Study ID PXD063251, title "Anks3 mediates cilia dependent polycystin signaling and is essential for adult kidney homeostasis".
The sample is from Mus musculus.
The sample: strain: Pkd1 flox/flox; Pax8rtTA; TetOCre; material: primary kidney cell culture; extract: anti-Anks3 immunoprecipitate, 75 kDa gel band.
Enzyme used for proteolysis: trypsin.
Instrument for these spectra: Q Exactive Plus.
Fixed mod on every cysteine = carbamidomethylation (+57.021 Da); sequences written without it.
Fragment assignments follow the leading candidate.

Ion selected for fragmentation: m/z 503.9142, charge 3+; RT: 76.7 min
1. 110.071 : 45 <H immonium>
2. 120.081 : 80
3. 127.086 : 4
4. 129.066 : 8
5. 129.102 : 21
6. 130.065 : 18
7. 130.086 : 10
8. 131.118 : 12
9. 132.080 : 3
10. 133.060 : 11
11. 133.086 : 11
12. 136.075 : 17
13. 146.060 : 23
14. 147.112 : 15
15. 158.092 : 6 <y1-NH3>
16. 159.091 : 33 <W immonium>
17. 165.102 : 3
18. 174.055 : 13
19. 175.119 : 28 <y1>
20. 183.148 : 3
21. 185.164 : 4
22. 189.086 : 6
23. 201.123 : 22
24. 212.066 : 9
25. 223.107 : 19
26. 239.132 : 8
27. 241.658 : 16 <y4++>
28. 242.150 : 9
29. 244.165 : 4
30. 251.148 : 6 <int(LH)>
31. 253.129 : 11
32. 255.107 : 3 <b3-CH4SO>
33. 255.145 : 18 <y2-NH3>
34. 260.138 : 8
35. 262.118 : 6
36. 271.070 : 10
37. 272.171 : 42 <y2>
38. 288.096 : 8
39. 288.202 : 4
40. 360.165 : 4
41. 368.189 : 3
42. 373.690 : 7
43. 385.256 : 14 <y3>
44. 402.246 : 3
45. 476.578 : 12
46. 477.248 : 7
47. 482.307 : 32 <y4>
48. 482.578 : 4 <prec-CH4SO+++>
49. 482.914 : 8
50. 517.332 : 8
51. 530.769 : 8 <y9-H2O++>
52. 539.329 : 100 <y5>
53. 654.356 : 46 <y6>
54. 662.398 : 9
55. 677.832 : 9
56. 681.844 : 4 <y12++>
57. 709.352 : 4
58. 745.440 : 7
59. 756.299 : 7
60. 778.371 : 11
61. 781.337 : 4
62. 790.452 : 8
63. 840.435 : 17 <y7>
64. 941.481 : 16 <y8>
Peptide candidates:
* M[Oxidation]GNLHTWDGPLPR [0.99]
Formula: C66H100N20O19S
Calculated monoisotopic mass: 1508.7194 Da
Share of listed intensity explained: 47%
Cleavages seen: 9 of 12
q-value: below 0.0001
Protein's organism: Mus musculus
Neutral mass: 1508.721 Da
Order not fixed by the main ion series: G2-H5